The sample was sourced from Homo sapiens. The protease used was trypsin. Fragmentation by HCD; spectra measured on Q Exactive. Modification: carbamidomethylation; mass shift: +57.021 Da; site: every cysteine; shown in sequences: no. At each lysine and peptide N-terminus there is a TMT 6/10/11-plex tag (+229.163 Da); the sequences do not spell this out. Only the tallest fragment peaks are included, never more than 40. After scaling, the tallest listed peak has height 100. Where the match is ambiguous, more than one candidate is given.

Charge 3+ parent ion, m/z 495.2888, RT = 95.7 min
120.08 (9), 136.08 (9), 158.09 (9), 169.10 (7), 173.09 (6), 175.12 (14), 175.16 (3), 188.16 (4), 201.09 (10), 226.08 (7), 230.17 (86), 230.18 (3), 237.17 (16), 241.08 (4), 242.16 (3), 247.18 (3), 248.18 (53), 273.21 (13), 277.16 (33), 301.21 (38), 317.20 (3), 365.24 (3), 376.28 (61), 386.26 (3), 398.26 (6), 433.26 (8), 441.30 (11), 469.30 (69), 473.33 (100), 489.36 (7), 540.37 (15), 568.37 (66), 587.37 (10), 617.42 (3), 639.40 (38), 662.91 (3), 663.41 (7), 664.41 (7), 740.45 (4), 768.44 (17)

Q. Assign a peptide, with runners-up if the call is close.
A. APAVAEENPK
Conf.: 99%

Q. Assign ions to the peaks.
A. 169.10 = internal PA, 173.09 = internal AE-CO, 201.09 = internal AE, 230.17 = cleaved tag, 237.17 = y2^2, 273.21 = a1, 301.21 = b1, 376.28 = y1, 398.26 = b2, 441.30 = a3, 469.30 = b3, 473.33 = y2, 540.37 = a4, 568.37 = b4, 587.37 = y3, 639.40 = b5, 740.45 = a6, 768.44 = b6

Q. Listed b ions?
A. b1, b2, b3, b4, b5 and b6.

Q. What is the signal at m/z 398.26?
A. The peak at m/z 398.26 is b2: the first 2 residues (AP), charge 1+.